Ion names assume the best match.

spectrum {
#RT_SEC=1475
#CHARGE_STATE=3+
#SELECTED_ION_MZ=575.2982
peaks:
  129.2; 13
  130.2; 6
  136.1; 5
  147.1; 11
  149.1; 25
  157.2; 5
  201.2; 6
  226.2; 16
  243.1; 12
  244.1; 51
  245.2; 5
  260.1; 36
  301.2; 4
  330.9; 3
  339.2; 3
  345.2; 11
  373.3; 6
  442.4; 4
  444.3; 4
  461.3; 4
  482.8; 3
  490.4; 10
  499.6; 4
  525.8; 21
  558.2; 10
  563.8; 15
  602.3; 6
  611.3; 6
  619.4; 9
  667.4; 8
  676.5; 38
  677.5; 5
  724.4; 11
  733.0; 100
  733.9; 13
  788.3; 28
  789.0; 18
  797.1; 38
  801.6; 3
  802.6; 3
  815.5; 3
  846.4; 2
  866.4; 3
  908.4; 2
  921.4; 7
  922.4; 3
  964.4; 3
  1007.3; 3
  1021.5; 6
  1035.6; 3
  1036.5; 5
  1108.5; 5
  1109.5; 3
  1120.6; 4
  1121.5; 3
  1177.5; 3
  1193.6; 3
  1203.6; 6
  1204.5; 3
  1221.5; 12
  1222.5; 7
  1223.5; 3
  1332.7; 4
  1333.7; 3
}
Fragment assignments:
m/z 147.1: y1 +K
m/z 244.1: y2 +P
m/z 345.2: y3 +T
m/z 444.3: y4 +V
m/z 866.4: y7 +RHE
m/z 490.4: y8 2+ +L
m/z 1108.5: y9 +E
m/z 619.4: y10 2+ +E
m/z 676.5: y11 2+ +N
m/z 733.0: y12 2+ +L
m/z 797.1: y13 2+ +Q
m/z 260.1: b2 +MQ
m/z 373.3: b3 +L
m/z 129.2: y1-H2O
m/z 226.2: y2-H2O
m/z 667.4: y11-H2O 2+
m/z 525.8: y13-H2O 3+
m/z 243.1: b2-NH3
m/z 788.3: y13-H2O 2+ or y13-NH3 2+
m/z 1109.5: y9 isotope
Putative peptide: MQLNEELRHEVTPK
How sure: very high
Modified residues: none
Monoisotopic mass: 1722.8723 Da
Error: +0.3 ppm
Explained intensity: 63%
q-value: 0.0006
Residues the ladder does not order: R8-E10

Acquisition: Protein digestion was performed with trypsin. How were the spectra acquired? On Orbitrap Fusion, using HCD. Fragment masses are of low resolution, good to about 0.5 m/z.